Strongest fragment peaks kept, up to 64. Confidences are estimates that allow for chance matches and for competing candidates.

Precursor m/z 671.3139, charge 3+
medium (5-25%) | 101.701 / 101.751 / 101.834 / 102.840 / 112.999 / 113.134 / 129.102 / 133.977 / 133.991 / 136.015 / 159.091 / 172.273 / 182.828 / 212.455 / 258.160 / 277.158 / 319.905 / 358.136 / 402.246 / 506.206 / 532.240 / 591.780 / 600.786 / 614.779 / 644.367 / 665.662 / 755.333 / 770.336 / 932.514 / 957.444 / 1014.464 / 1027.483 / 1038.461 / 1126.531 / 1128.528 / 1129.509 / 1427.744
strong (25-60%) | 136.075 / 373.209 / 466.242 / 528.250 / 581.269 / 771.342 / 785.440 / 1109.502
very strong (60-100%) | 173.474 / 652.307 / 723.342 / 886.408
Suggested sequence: WVGNANELNGAYAADGYAR
Posterior probability: 0.99
Monoisotopic mass: 2010.9184 Da
Matched intensity: 51%
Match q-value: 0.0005
Measured neutral mass: 2010.920 Da
Order not shown by the fragments: W1-E7, L8-N9, G16-R19
Peak annotations: 136.075 is imm(Y), 159.091 is imm(W), 258.160 is a2, 466.242 is y4, 581.269 is y5, 652.307 is y6, 723.342 is y7, 771.342 is b7, 886.408 is y8, 957.444 is y9, 1014.464 is y10, 1038.461 is b10-NH3, 1109.502 is b11-NH3, 1126.531 is b11

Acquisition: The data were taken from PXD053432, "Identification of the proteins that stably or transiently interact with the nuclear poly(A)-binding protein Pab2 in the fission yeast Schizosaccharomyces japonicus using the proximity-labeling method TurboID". The sample was prepared from Schizosaccharomyces japonicus. Cells lysed in RIPA buffer; biotinylated proteins captured on streptavidin beads, trypsin-digested, desalted on SOLAµ plates; label-free nanoLC-MS/MS (Easy-nLC 1200, 60-min C18 gradient) on Orbitrap Fusion; MaxQuant search. Experimental condition: material: vegetative cells; genotype: parental strain (untagged); treatment: no bait (parental control); extract: streptavidin enrichment of biotinylated proteins. Enzyme used for proteolysis: trypsin. Spectra from Orbitrap Fusion, fragmentation method HCD.